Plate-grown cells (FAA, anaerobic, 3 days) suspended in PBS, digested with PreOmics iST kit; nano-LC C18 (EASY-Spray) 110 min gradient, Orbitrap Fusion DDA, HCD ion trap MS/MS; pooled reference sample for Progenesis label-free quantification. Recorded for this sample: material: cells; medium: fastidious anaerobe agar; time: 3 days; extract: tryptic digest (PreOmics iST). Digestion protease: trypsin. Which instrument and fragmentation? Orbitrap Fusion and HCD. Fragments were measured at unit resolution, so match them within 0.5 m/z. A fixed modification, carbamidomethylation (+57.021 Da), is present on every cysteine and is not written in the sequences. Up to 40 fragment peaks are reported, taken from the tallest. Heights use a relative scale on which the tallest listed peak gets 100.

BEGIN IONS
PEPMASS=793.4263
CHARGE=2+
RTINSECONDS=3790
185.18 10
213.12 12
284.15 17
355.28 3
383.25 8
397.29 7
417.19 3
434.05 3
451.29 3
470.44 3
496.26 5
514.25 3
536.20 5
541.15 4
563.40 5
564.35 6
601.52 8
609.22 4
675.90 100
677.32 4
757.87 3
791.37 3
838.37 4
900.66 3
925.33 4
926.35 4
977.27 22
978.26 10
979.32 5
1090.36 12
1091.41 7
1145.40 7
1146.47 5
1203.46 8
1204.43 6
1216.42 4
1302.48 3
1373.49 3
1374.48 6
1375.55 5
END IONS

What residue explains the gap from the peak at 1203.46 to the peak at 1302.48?
With a residue mass of 99.07, valine (V) matches the gap of 99.02.

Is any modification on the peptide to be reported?
Modifications to report: none.

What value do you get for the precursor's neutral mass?
Take the m/z, subtract 1.00728, multiply what remains by 2, and you get 1584.838 Da.

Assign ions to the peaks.
185.18	a(2)
213.12	b(2)
284.15	b(3)
355.28	a(4)
383.25	b(4)
417.19	y(4)-NH3
434.05	y(4)
496.26	b(5)
563.40	y(5)
609.22	b(6)
677.32	y(6)
791.37	y(7)
977.27	y(9)
978.26	y(9) iso1
1090.36	y(10)
1091.41	y(10) iso1
1203.46	y(11)
1204.43	y(11) iso1
1302.48	y(12)
1373.49	y(13)

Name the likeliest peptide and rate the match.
{"LVAVLIGENNEESAK": "99%"}

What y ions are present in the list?
y4, y5, y6, y7, y9, y10, y11, y12 and y13.

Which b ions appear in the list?
b2, b3, b4, b5 and b6.

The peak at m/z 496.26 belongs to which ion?
At m/z 496.26: b(5), corresponding to the first 5 residues (LVAVL), charge 1+.